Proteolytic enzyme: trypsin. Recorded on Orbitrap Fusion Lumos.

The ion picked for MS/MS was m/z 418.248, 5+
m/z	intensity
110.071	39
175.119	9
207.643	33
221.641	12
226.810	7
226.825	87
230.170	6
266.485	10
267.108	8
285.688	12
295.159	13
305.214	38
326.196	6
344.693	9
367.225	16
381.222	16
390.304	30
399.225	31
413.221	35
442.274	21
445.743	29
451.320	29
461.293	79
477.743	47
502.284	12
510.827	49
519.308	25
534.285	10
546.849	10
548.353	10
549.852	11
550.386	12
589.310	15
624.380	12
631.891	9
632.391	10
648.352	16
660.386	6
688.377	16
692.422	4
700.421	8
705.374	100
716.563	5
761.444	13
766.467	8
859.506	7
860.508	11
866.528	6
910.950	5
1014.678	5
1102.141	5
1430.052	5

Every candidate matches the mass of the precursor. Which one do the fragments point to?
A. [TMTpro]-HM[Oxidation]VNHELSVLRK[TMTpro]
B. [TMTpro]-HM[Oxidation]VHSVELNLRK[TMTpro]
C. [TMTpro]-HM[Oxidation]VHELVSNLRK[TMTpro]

[TMTpro]-HM[Oxidation]VHELVSNLRK[TMTpro], listed as C.

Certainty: 99%
Fragment annotation:
110.071: imm(H)
221.641: b1²⁺
295.159: b2²⁺
305.214: intact tag
344.693: b3²⁺
413.221: b4²⁺
442.274: b1
451.320: y1
461.293: y5²⁺
477.743: b5²⁺
510.827: y6²⁺
534.285: b6²⁺
589.310: b2
624.380: b3-CH4SO
631.891: y8²⁺
632.391: y8²⁺ isotope
660.386: a3
688.377: b3
700.421: y9²⁺